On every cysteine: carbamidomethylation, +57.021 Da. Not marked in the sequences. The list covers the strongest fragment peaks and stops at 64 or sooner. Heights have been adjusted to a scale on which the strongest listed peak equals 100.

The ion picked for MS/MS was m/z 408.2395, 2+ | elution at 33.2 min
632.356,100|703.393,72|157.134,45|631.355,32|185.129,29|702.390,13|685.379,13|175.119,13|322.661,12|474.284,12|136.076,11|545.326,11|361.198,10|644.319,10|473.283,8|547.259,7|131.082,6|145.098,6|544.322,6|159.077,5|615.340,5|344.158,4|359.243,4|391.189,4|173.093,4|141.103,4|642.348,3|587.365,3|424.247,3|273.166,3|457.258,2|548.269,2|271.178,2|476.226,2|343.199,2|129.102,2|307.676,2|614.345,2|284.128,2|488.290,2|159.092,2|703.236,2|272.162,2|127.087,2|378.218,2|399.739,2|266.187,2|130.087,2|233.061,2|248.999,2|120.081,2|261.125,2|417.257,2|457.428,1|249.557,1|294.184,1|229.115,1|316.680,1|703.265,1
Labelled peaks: y_1 at 175.119, y_3 at 359.243, y_4 at 473.283, y_5 at 544.322, y_6 at 631.355, y_7 at 702.390, b_2 at 185.129, b_3 at 272.162, b_4 at 343.199, y_2-NH3 at 271.178, a_2 at 157.134, int. ASAN at 344.158
Putative peptide: IASANAIR
Reliability: very high, 99%
Close rivals: none close
Modified residues: none
Backbone bonds with an ion: 6 of 7
Stretches of unproven order: A6-I7

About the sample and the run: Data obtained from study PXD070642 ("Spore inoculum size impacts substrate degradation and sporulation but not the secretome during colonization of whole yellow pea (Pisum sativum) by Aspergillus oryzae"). Species in the dataset: Lathyrus oleraceus and Aspergillus oryzae RIB40. Recorded for this sample: material: aqueous extract of colonized pea; time: 7 days; medium: whole yellow pea (solid-state fermentation). The digesting enzyme was trypsin. Acquisition was done on Orbitrap Exploris 480.